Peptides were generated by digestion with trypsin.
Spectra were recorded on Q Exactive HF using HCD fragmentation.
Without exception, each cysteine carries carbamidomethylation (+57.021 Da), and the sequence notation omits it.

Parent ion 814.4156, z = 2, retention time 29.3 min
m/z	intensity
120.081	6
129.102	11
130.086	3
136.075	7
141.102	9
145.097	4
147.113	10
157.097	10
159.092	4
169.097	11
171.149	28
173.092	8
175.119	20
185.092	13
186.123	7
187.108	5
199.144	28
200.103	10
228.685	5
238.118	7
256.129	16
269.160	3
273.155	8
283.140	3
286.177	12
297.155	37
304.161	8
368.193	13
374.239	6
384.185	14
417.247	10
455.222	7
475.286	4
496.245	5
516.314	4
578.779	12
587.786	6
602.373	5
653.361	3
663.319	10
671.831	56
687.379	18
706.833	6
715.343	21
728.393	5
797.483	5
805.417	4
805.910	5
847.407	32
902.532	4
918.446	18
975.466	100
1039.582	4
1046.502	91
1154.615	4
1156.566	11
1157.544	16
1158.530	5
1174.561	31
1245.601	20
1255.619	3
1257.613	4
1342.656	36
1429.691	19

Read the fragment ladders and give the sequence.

Charge 2+ and m/z 814.4156 put the neutral mass of the precursor at 1626.817 Da.

y ions, from the C-terminus, starting at water plus a proton (19.018):
y1 175.119: +156.101 = R
y2 304.161: +129.042 = E
y3 417.247: +113.086 = L/I
y4 516.314: +99.067 = V
y6 687.379: +171.065 = tentatively G + N, order unknown
y7 847.407: +160.028 = C(+57.02)
y8 918.446: +71.039 = A
y9 975.466: +57.020 = G
y10 1046.502: +71.036 = A
y11 1174.561: +128.059 = Q
y12 1245.601: +71.040 = A
y13 1342.656: +97.055 = P
y14 1429.691: +87.035 = S
Final y -> MH+: 198.13 = a mass that would fit V + V

b ladder from the N-terminus, baseline proton = 1.007:
b2 199.144: +198.137 = a mass that would fit V + V
b3 286.177: +87.033 = S
b ion 653.361: +367.184 = a gap, not read here

These steps get as far as [gap 198.137]SPAQAGAC[gap 171.065]VLER, leaving the gaps open. Any L could be I.

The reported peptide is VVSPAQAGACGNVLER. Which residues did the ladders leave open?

- VV: calculated 198.137, observed 198.137
- GN: calculated 171.064, observed 171.065
Its calculated mass is 1626.815 Da, and the precursor gives 1626.817.

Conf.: near certain, 99%
Peak labels: 175.119 y1+; 304.161 y2+; 417.247 y3+; 516.314 y4+; 687.379 y6+; 847.407 y7+; 918.446 y8+; 975.466 y9+; 1046.502 y10+; 1174.561 y11+; 587.786 y11++; 1245.601 y12+; 1342.656 y13+; 671.831 y13++; 1429.691 y14+; 715.343 y14++; 199.144 b2+; 286.177 b3+; 653.361 b7+; 1156.566 y11-H2O+; 1157.544 y11-NH3+; 578.779 y11-H2O++; 663.319 y13-NH3++; 706.833 y14-NH3++; 171.149 a2+; 805.417 precursor-H2O++; 805.910 precursor-NH3++; 141.102 int(PA-CO); 157.097 int(SP-CO); 169.097 int(PA); 185.092 int(SP); 187.108 int(VS); 200.103 int(AQ); 238.118 int(SPA-H2O); 256.129 int(SPA); 297.155 int(PAQ); 368.193 int(PAQA); 384.185 int(SPAQ)